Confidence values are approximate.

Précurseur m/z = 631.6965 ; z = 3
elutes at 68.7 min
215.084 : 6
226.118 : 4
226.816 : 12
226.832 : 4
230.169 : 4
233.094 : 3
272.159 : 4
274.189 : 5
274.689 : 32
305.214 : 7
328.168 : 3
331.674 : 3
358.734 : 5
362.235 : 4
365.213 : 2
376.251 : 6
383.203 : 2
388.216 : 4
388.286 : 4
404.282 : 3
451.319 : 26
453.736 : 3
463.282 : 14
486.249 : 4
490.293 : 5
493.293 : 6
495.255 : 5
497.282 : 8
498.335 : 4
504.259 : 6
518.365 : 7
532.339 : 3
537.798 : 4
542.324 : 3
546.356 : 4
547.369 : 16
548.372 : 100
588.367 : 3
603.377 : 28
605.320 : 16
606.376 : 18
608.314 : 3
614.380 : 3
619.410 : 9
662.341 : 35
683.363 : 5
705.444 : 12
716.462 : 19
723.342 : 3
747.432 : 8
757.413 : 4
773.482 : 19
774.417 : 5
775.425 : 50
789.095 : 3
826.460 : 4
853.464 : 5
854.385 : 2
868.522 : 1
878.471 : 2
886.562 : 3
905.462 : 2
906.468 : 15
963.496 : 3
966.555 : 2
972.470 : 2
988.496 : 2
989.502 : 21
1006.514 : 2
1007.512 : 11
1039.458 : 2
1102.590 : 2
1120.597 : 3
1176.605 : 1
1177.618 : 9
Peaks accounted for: y1 = 451.32; y2 = 548.37; y2^2+ = 274.69; y3 = 619.41; y4 = 716.46; y4^2+ = 358.73; y5 = 773.48; y6 = 886.56; b1 = 376.25; b2 = 490.29; b3 = 605.32; b4 = 662.34; b5 = 775.43; b6 = 906.47; b7 = 1007.51; b8 = 1120.60; b9 = 1177.62; b5-H2O = 757.41; b7-H2O = 989.50; b8-H2O = 1102.59; a5 = 747.43; a6 = 878.47; int(MT-H2O) = 215.08; int(GPA) = 226.12; int(MT) = 233.09; int(TLG) = 272.16; tag ion = 305.21
What it could be:
1. [+304.2071]-ANN[+0.9840]GLMTLGPAPK[+304.2071]: 98%
Modified residues: a TMTpro tag on the N-terminus, deamidation on N3 and a TMTpro tag on K13; Chemical formula: C71[13C]14H143N17[15N]4O24S; Calculated monoisotopic mass: 1892.0687 Da; Precursor error: -0.5 ppm; Bonds covered: 12 of 12; Protein match: Uncharacterized protein (Bd0161, Q6MRC7); Position in protein: 412-424; Taxon: Bdellovibrio bacteriovorus; Neutral mass: 1892.068 Da

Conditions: Digestion of the proteins employed trypsin. The mass spectrometer was Orbitrap Fusion Lumos.